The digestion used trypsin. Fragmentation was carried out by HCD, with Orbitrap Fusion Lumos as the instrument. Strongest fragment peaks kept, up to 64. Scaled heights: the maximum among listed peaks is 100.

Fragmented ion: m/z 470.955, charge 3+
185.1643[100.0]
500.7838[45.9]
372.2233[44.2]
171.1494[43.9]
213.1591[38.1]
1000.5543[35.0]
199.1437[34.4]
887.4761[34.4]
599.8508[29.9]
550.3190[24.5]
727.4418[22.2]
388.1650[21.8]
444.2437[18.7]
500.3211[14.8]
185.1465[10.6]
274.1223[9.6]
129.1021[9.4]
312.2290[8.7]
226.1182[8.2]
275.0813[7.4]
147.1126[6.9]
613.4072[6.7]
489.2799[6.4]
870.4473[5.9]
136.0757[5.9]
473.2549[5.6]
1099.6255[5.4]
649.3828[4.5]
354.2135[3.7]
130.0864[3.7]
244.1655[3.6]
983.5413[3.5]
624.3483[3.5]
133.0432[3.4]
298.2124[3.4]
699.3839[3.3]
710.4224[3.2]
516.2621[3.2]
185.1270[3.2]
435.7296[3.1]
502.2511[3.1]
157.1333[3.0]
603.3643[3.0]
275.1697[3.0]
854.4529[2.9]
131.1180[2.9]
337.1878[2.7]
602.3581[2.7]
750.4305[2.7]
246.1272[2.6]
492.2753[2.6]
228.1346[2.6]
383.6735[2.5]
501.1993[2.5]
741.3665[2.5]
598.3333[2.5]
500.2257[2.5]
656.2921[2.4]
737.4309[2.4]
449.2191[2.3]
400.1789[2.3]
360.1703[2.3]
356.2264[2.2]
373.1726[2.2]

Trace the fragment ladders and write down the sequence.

Neutral mass 1409.843 Da (precursor m/z 470.955, 3+).

y ladder (C-terminus first), start = water + proton (19.018):
y1 147.1126: +128.0948 = K
y2 275.1697: +128.0571 = Q
y3 372.2233: +97.0536 = P
y4 500.3211: +128.0978 = K
y5 613.4072: +113.0861 = L/I
y6 727.4418: +114.0346 = N
y7 887.4761: +160.0343 = C(+57.02)
y8 1000.5543: +113.0782 = L/I
y9 1099.6255: +99.0712 = V
Taking the last y ion from MH+ leaves 311.22 = an unresolved gap

b series, N-terminal residue first, counted from a proton (1.007):
b2 213.1591: +212.1518 = tentatively L/I + V, order unknown
b3 312.2290: +99.0699 = V

From these steps alone: <gap 212.1518>VVLC(+57.02)NLKPQK. Each L may be isoleucine.

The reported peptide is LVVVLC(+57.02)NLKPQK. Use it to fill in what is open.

212.1518 = LV (calculated 212.152)
Its calculated mass is 1409.843 Da, and the precursor gives 1409.843.

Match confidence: very high, 99%
Ion assignments:
- y1+ +K, 147.11
- y2+ +Q, 275.17
- y3+ +P, 372.22
- y4+ +K, 500.32
- y5+ +L, 613.41
- y6+ +N, 727.44
- y7+ +C(+57.02), 887.48
- y7++, 444.24
- y8+ +L, 1000.55
- y8++, 500.78
- y9+ +V, 1099.63
- y9++, 550.32
- y10++ +V, 599.85
- y11++ +V, 649.38
- b2+ +LV, 213.16
- b3+ +V, 312.23
- y1-H2O+, 129.10
- y1-NH3+, 130.09
- y3-H2O+, 354.21
- y6-NH3+, 710.42
- y7-NH3+, 870.45
- y7-NH3++, 435.73
- y8-NH3+, 983.54
- y8-NH3++, 492.28
- a2+, 185.16
- internal-VV-CO, 171.15
- internal-VV, 199.14
- internal-PQ, 226.12
- internal-NL, 228.13
- internal-LC(+57.02)-CO, 246.13
- internal-LC(+57.02), 274.12
- internal-C(+57.02)N, 275.08
- internal-VVV, 298.21
- internal-NLK, 356.23
- internal-LC(+57.02)N, 388.17
- internal-C(+57.02)NLK, 516.26
- immonium C(cam), 133.04